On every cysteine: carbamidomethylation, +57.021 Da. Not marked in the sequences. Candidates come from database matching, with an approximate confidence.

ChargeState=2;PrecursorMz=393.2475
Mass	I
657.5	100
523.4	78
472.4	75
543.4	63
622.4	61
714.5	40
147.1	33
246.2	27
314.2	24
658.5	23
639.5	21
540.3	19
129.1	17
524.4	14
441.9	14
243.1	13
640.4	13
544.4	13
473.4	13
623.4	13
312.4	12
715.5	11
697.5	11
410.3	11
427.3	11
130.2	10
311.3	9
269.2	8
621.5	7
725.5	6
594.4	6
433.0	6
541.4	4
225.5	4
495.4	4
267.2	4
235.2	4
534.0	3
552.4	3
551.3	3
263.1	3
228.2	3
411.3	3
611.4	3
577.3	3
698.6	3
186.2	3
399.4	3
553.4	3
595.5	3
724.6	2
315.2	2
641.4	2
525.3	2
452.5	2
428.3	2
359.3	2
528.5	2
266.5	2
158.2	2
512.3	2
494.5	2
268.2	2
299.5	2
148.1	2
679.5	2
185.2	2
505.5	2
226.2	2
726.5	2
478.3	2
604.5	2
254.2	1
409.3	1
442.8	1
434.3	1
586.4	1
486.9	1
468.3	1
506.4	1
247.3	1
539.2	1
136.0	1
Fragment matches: [(147.1, "y1 +K"), (246.2, "y2 +V"), (359.3, "y3 +L"), (472.4, "y4 +L"), (543.4, "y5 +A"), (657.5, "y6 +N"), (714.5, "y7 +G"), (129.1, "b2 +AG"), (243.1, "b3 +N"), (314.2, "b4 +A"), (427.3, "b5 +L"), (540.3, "b6 +L"), (639.5, "b7 +V"), (228.2, "y2-H2O"), (410.3, "b5-NH3"), (523.4, "b6-NH3"), (622.4, "b7-NH3"), (512.3, "a6"), (611.4, "a7"), (411.3, "b5-NH3 M+1"), (428.3, "b5 M+1"), (473.4, "y4 M+1"), (524.4, "b6-NH3 M+1"), (541.4, "b6 M+1"), (544.4, "y5 M+1"), (623.4, "b7-NH3 M+1"), (658.5, "y6 M+1"), (715.5, "y7 M+1")]
Match: AGNALLVK - very high, 99%
Mods: none; Formula: C35H64N10O10; Monoisotopic mass: 784.4807 Da; Mass error: -0.3 ppm; Matched intensity: 78%; Bonds covered: 7 of 7; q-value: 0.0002; Taxon: Bdellovibrio bacteriovorus; Order not shown by the fragments: none

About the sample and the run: Recorded for this sample: organism: Bdellovibrio bacteriovorus; material: cells; extract: sucrose gradient top fraction (soluble cytosolic proteins); method: LTQ Orbitrap Velos, CID, 120 min stepped gradient. For digestion, trypsin was used. Peptides were fragmented with CID. Fragment masses are of low resolution, good to about 0.5 m/z.